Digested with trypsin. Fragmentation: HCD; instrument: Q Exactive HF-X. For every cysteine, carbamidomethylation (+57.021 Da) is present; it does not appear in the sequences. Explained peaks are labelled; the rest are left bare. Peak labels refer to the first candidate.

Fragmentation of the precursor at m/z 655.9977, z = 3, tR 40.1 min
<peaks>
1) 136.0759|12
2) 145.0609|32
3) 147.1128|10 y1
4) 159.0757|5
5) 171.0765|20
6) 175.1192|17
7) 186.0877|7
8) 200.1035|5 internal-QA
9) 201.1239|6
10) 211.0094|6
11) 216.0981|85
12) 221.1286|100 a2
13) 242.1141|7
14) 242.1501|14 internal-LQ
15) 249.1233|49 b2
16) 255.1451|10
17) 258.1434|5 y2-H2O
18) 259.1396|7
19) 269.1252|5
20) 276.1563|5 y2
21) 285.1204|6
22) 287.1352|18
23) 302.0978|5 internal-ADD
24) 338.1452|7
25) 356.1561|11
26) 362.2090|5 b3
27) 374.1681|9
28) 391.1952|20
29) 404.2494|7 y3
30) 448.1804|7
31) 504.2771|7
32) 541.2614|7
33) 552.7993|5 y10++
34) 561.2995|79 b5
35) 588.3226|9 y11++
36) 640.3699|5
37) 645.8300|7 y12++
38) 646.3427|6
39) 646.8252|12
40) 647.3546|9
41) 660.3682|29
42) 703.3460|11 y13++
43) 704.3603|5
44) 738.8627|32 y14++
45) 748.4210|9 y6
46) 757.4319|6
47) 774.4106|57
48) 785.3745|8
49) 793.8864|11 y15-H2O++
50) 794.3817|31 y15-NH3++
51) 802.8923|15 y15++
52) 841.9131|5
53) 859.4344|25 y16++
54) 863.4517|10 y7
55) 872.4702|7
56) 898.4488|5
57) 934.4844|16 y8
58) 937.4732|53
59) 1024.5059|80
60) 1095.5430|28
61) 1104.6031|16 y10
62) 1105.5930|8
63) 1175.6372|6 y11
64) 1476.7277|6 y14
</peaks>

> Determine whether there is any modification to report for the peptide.
The answer is no.

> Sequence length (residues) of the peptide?
18 amino acid residues.

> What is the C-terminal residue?
Lysine, K.

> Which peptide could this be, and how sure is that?
TFLQADDAGLADTKDKEK
Posterior probability: 99%
Other contenders: nothing close

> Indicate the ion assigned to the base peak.
It is a2 at m/z 221.1286: the first 2 residues (TF), charge 1+, minus CO.

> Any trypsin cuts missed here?
Yes, 2; the enzyme did not cut after K14 and K16.